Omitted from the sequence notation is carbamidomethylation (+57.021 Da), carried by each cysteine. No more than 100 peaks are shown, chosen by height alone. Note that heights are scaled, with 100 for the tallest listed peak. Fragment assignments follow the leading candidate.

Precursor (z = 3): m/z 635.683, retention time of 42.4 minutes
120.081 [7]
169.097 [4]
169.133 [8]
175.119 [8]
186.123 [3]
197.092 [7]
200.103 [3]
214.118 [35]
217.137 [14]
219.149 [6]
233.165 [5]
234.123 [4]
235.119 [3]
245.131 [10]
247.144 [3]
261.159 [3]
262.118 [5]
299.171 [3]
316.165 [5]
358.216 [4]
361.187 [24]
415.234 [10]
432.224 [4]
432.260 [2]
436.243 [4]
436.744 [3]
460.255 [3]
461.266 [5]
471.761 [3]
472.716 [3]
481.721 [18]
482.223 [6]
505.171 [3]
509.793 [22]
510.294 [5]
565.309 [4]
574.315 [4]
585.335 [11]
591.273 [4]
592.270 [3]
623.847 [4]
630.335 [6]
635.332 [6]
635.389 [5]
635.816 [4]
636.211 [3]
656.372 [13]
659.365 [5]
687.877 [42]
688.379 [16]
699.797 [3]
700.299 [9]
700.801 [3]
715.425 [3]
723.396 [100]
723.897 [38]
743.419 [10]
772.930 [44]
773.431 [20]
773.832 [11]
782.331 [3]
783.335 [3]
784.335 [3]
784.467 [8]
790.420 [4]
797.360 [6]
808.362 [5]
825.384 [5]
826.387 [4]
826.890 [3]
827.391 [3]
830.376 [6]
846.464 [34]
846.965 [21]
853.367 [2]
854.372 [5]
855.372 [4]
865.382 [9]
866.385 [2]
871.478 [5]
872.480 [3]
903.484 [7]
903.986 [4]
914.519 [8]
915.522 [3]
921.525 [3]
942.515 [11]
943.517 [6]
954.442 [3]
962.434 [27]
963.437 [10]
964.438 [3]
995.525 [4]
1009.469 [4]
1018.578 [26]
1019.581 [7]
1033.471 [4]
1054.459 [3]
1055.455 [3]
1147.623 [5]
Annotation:
- Imm-F, 120.081
- int(AP), 169.097
- y1, 175.119
- a2, 186.123
- b2-NH3, 197.092
- int(AGA), 200.103
- b2, 214.118
- int(FV-CO), 219.149
- int(NF-CO), 234.123
- int(PH), 235.119
- int(FV), 247.144
- int(NF), 262.118
- int(VAGA), 299.171
- b3, 361.187
- int(NFVA), 432.224
- a4, 432.260
- b4, 460.255
- y8++, 461.266
- y9++, 509.793
- y9++ isotope, 510.294
- y10-H2O++, 565.309
- y10++, 574.315
- y5, 585.335
- y11++, 623.847
- y6, 656.372
- y12++, 659.365
- y13++, 687.877
- y13++ isotope, 688.379
- y14++, 723.396
- y14++ isotope, 723.897
- y15++, 772.930
- y15++ isotope, 773.431
- y7, 784.467
- y16++, 846.464
- y16++ isotope, 846.965
- y17++, 903.484
- y17++ isotope, 903.986
- y8, 921.525
- y9, 1018.578
- y9 isotope, 1019.581
- y10, 1147.623
Rank 1: VNFVAGAVEPHKAPALER
Posterior probability: 0.99
PTMs: none
Monoisotopic mass: 1904.0268 Da
Cleavages seen: 14 of 17
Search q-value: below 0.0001
From protein: V-type proton ATPase 116 kDa subunit a 3 (TCIRG1, Q13488)
Residues: 167-184

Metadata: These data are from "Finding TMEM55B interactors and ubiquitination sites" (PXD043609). The sample was sourced from Homo sapiens. Sample details: strain: U2OS; material: cells; genotype: overexpression of TMEM55B-GFP; extract: GFP immunoprecipitation, gel bands. Proteins were subjected to digestion with trypsin. MS/MS on Orbitrap Fusion Lumos, fragmentation by HCD.